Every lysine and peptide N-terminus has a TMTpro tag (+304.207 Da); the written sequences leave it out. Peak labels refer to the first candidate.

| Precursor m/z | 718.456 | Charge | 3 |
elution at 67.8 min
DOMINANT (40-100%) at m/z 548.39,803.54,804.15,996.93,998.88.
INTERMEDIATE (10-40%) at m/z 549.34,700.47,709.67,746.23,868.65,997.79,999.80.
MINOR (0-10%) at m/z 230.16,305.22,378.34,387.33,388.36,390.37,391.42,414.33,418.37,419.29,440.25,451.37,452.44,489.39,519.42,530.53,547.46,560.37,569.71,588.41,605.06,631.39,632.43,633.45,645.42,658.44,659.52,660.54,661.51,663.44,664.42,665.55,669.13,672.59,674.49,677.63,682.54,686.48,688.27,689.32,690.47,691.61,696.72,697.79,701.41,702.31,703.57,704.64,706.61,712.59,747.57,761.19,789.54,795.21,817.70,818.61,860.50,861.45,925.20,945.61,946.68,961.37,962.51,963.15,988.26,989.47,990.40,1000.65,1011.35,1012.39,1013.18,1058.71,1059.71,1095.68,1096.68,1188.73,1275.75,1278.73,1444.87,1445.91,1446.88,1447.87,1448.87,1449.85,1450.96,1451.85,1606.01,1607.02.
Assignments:
* 803.54 = b9(2+)
* 548.39 = y2
* 746.23 = b8(2+)
* 549.34 = y2 isotope
* 868.65 = y10(2+)
* 663.44 = y3
* 418.37 = b1
* 817.70 = b5
* 605.06 = y5(2+)
* 704.64 = y7(2+)
* 451.37 = y1
* 633.45 = b3
* 669.13 = y6(2+)
* 1606.01 = b9
* 945.61 = b6
* 1058.71 = b7
* 390.37 = a1
* 1095.68 = y4
* 664.42 = y3 isotope
* 1607.02 = b9 isotope
* 946.68 = b6 isotope
* 419.29 = b1 isotope
* 818.61 = b5 isotope
* 1059.71 = b7 isotope
* 1096.68 = y4 isotope
* 452.44 = y1 isotope
Peptide: ITNIAQLKDPK - 0.99
Calculated mass: 2152.3401 Da; Cleavages seen: 9 of 10; Measured neutral mass: 2152.346 Da; Residues the ladder does not order: T2-N3

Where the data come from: Proteins were digested with trypsin. The peptide ions were fragmented by CID; the mass spectrometer was Orbitrap Fusion Lumos. Low-resolution MS/MS; allow 0.5 m/z on fragment masses.